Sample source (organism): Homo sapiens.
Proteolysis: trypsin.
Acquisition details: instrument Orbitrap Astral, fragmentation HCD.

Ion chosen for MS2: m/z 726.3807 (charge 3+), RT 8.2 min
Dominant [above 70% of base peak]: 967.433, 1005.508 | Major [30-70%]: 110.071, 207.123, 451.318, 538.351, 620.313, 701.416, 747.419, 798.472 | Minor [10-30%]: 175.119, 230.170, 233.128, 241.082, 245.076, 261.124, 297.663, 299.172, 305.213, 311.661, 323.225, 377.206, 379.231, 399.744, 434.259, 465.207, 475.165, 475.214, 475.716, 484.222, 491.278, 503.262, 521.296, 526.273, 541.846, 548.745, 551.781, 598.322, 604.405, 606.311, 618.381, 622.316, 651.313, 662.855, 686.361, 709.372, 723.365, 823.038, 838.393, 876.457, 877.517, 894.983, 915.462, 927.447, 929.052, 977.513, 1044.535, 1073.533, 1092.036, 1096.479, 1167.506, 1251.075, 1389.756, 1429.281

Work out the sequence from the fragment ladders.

The neutral mass is 2176.120 Da for the 3+ precursor at m/z 726.3807.

y ions: C-terminus first, starting mass water plus a proton (19.018):
y1 451.318: +432.300 = K(+304.21)
y2 538.351: +87.033 = S
y3 701.416: +163.065 = Y
y4 798.472: +97.056 = P
From the last y ion to the whole peptide (MH+): 1378.66 = a stretch that the mass alone does not identify

For the b series, read from the N-terminus and start from a proton (1.007):
b1 434.259: +433.252 = E with the terminal +304.21
b2 491.278: +57.019 = G
b3 622.316: +131.038 = M
b4 723.365: +101.049 = T
b5 838.393: +115.028 = D
b6 967.433: +129.040 = E
b7 1096.479: +129.046 = E
b8 1167.506: +71.027 = A

b 1167.506 plus y 798.472 differs from the neutral mass plus two protons by 212.16 = a gap (could be L/I + V, in either order)

That gives [TMTpro]-EGMTDEEA<gap 212.16>PYSK[TMTpro]; these steps do not settle the rest.

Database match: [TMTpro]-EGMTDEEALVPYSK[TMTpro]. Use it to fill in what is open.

LV accounts for the 212.16 gap (calc. 212.152).
Peptide mass: 2176.122 Da (calculated).

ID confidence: near certain
Annotated peaks: 451.318 = y1, 538.351 = y2, 701.416 = y3, 798.472 = y4, 399.744 = y4^2, 434.259 = b1, 491.278 = b2, 622.316 = b3, 723.365 = b4, 838.393 = b5, 967.433 = b6, 1096.479 = b7, 1167.506 = b8, 475.165 = TDEE internal, 305.213 = cleaved tag